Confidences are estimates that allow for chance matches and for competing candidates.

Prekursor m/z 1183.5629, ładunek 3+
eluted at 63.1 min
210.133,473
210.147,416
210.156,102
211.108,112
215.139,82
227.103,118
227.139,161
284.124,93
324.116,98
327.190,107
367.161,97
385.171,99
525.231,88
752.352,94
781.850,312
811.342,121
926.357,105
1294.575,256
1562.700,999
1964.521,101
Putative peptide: LASPSGSTSSGLEVVAPEGTSAPGGGPGTLDDSATIC[Methylthio]R via the M+1 peak
Chance of being right: 0.60
Measured neutral mass: 3547.667 Da (M+1 peak)
Matched peaks: 215.139: int(TL) | 227.103: int(PE) | 284.124: int(PEG) | 324.116: y2 | 385.171: int(PEGT) | 781.850: y16++ | 811.342: y7 | 1294.575: y12 | 1562.700: y16

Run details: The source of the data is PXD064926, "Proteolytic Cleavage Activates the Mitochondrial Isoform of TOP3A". Organism: Homo sapiens. The study asks how the mitochondrial isoform of human TOP3A is processed. C-terminally tagged TOP3A was induced in Flp-In T-REx 293 cells, and the C-terminal cleavage fragment was pulled down from mitochondria. Its N-termini were labelled with TMT and identified by LC-MS/MS to map the cleavage site. Recorded for this sample: strain: Flp-In T-REx 293; material: mitochondria; genotype: inducible expression of C-terminally tagged wild type TOP3A; time: 2 days induction; extract: affinity pulldown of TOP3A C-terminal cleavage fragment; method: N-terminal TMT labelling, semi-tryptic, Q Exactive HF. Proteolytic enzyme: trypsin. Fragment ions were generated by HCD.